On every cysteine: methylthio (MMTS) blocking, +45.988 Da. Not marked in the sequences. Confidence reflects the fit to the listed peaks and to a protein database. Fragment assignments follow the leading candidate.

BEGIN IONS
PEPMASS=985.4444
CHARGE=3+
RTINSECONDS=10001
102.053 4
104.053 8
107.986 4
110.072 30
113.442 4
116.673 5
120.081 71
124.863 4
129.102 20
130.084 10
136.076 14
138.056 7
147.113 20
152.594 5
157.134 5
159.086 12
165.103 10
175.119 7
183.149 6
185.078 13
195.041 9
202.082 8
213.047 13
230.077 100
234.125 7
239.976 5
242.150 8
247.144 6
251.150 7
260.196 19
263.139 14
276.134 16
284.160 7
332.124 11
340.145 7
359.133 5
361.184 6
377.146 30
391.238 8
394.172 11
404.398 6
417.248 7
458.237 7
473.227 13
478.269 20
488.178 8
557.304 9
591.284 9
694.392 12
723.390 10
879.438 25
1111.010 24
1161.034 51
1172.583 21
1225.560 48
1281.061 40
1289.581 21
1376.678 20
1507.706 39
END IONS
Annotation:
mz,ion
147.113,y(1)
260.196,y(2)
391.238,y(3)
478.269,y(4)
417.248,y(7)(2+)
1172.583,y(10)
1376.678,y(12)
1507.706,y(13)
879.438,y(15)(2+)
1161.034,y(20)(2+)
1225.560,y(21)(2+)
1289.581,y(22)(2+)
230.077,b(2)
377.146,b(3)
129.102,y(1)-H2O
1281.061,y(22)-NH3(2+)
213.047,b(2)-NH3
359.133,b(3)-H2O
488.178,b(4)-NH3
202.082,a(2)
251.150,HI internal
276.134,FQ internal
332.124,MEA internal
340.145,AMH internal
104.053,Imm-M
110.072,Imm-H
120.081,Imm-F
Likeliest peptide: DNFQETMEAMHIMGFSHDEILSMLK
Chance of being right: 99%
PTMs: none | Molecular formula: C127H196N32O41S4 | Mass error: -0.2 ppm | Intensity explained: 71% | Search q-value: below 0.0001 | Observed mass: 2953.311 Da | Stretches of unproven order: D1-N2, T6-M10, H11-I12, G14-F15, S16-D18, E19-L21

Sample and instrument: In terms of species, the sample is from Gallus gallus. Proteolysis was carried out with trypsin. MS instrument: Q Exactive.